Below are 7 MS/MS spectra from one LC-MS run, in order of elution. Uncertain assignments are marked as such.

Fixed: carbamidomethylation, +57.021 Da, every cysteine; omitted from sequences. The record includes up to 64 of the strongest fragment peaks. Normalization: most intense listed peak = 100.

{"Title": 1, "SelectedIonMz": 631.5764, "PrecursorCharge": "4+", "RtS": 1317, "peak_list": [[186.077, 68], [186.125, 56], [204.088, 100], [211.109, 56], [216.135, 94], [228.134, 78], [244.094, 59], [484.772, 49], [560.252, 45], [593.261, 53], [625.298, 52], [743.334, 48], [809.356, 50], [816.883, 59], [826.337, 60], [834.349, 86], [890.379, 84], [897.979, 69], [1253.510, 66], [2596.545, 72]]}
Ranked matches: unidentified

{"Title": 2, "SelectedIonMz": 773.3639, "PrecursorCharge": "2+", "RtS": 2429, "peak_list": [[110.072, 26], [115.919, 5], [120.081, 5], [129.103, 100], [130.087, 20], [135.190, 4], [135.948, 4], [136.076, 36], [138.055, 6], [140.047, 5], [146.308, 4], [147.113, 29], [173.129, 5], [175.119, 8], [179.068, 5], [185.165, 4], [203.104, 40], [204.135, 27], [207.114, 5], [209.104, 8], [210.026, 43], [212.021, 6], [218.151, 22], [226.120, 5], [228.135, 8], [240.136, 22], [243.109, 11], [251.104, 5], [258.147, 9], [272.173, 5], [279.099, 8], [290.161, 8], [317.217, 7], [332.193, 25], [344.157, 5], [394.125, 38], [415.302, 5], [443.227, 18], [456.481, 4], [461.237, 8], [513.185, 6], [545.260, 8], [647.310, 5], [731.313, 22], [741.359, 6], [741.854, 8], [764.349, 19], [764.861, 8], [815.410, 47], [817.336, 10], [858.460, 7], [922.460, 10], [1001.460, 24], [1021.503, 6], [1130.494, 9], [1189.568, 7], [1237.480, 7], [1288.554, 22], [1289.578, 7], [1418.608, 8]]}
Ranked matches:
- KESAEGEPAWEGAGK (0.90)
Identified fragments: {"147.113": "y1 +K", "204.135": "y2 +G", "332.193": "y4 +GA", "461.237": "y5 +E", "647.310": "y6 +W", "815.410": "y8 +PA", "1001.460": "y10 +GE", "1130.494": "y11 +E", "258.147": "b2 +KE", "545.260": "b5 +SAE", "731.313": "b7 +GE", "129.103": "y1-H2O", "130.087": "y1-NH3", "443.227": "y5-H2O", "240.136": "b2-H2O", "764.349": "p-H2O^2", "764.861": "p-NH3^2"}

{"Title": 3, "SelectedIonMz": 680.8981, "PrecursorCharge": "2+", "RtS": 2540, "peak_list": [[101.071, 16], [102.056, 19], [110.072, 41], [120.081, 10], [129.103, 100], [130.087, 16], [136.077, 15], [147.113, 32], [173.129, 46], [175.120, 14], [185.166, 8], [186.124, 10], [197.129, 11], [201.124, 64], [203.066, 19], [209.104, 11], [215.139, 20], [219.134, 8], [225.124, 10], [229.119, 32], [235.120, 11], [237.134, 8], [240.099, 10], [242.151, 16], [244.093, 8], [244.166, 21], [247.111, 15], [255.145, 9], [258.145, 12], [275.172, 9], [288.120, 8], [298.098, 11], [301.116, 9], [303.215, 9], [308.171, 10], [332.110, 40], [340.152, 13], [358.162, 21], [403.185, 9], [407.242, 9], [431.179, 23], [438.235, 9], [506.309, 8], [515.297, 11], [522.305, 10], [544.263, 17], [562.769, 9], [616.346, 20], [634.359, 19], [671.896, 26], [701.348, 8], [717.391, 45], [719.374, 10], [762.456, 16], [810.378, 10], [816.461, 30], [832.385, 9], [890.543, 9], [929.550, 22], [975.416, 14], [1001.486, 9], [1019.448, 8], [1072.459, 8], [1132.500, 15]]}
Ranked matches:
- ELDLKKPVYQK (0.95)
Identified fragments: {"147.113": "y1 +K", "275.172": "y2 +Q", "438.235": "y3 +Y", "634.359": "y5 +PV", "762.456": "y6 +K", "890.543": "y7 +K", "358.162": "b3 +ELD", "129.103": "y1-H2O", "130.087": "y1-NH3", "258.145": "y2-NH3", "225.124": "b2-H2O", "340.152": "b3-H2O", "102.056": "a1", "215.139": "a2", "671.896": "p-H2O^2", "101.071": "imm Q", "136.077": "imm Y"}
Likely co-fragmented peptide: SDEVLVTTPDRK (2+), giving b2 203.066, y2 303.215, b3 332.110, b4 431.179, y4 515.297, b5 544.263, y5 616.346, y6 717.391, y7 816.461, y8 929.550

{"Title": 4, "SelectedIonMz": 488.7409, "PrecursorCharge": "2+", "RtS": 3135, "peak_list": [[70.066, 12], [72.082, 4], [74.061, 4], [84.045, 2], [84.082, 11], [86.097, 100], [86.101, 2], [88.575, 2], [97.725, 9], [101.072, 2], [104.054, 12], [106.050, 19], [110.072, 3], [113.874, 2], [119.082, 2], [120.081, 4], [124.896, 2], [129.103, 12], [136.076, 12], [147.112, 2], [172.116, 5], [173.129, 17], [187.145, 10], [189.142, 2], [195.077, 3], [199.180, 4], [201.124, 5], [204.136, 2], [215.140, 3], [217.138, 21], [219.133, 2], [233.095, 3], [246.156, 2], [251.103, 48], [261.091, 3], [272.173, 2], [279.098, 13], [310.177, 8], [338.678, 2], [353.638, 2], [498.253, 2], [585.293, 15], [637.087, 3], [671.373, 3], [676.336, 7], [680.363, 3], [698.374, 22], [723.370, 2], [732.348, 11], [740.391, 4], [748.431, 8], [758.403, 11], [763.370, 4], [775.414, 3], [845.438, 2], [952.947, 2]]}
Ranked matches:
- DYLSSTYK (0.80)
Identified fragments: {"147.112": "y1 +K", "310.177": "y2 +Y", "498.253": "y4 +ST", "585.293": "y5 +S", "698.374": "y6 +L", "279.098": "b2 +DY", "129.103": "y1-H2O", "680.363": "y6-H2O", "261.091": "b2-H2O", "251.103": "a2", "173.129": "internal LS-CO", "201.124": "internal LS", "74.061": "imm T", "84.082": "imm K-NH3", "86.097": "imm L/I", "136.076": "imm Y"}

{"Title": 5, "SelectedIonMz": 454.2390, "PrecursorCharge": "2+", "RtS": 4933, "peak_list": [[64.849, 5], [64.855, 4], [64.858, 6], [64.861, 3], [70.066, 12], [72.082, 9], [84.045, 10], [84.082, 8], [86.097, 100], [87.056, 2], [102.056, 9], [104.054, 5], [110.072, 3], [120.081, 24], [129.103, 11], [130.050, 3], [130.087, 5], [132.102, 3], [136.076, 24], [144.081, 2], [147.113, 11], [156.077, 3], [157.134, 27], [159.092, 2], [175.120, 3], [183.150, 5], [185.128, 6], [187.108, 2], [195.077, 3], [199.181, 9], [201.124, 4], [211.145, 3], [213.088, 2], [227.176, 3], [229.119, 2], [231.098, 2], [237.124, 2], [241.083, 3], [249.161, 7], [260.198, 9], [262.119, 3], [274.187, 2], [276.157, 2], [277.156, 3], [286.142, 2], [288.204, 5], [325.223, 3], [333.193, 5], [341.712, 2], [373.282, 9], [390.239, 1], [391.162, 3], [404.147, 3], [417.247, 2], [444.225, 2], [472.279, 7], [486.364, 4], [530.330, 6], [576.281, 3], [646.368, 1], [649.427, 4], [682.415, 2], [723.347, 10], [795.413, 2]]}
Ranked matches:
- ALFNEWK (0.55)
Identified fragments: {"147.113": "y1 +K", "333.193": "y2 +W", "576.281": "y4 +NE", "723.347": "y5 +F", "185.128": "b2 +AL", "129.103": "y1-H2O", "130.087": "y1-NH3", "444.225": "y3-H2O", "157.134": "a2", "262.119": "internal FN", "391.162": "internal FNE", "84.045": "imm E-H2O", "84.082": "imm K-NH3", "86.097": "imm L/I", "87.056": "imm N", "102.056": "imm E", "120.081": "imm F", "159.092": "imm W"}

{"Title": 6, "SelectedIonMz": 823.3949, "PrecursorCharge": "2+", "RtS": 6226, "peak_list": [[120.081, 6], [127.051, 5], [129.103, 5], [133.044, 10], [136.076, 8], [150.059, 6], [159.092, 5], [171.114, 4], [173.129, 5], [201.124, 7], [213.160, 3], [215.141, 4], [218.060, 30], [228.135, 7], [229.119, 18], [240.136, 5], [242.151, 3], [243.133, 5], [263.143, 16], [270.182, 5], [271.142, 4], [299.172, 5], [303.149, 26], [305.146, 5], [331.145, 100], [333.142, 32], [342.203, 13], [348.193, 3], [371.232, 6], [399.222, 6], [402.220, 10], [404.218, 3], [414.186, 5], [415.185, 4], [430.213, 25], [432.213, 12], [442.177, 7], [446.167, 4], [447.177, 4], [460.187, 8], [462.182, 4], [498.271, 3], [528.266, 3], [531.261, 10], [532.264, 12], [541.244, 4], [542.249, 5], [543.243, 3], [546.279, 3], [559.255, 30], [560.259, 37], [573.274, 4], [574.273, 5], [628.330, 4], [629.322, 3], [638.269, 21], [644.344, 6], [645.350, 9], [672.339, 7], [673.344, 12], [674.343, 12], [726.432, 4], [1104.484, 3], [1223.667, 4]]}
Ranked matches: none found

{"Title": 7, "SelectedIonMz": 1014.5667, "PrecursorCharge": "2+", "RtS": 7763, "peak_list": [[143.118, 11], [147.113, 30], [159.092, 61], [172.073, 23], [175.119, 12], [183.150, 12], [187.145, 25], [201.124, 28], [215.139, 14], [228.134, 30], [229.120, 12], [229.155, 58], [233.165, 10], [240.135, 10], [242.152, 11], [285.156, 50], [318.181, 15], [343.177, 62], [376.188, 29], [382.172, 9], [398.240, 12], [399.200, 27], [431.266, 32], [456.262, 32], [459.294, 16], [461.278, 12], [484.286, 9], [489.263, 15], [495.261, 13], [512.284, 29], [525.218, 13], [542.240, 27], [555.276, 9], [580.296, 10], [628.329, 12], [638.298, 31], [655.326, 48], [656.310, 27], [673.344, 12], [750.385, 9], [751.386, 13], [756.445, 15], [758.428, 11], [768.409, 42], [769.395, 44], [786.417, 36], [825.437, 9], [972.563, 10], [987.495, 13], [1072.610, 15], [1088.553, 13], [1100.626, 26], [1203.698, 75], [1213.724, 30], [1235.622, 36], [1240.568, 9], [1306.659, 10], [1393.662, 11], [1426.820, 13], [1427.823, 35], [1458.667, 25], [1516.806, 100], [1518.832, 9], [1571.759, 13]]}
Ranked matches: unassigned

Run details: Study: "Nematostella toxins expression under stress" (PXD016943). Species: Nematostella vectensis. Experimental condition: material: whole polyps (3 females pooled); strain: North Carolina population; treatment: control (20 °C, normal conditions). Proteolysis: trypsin. Acquisition: HCD on Q Exactive.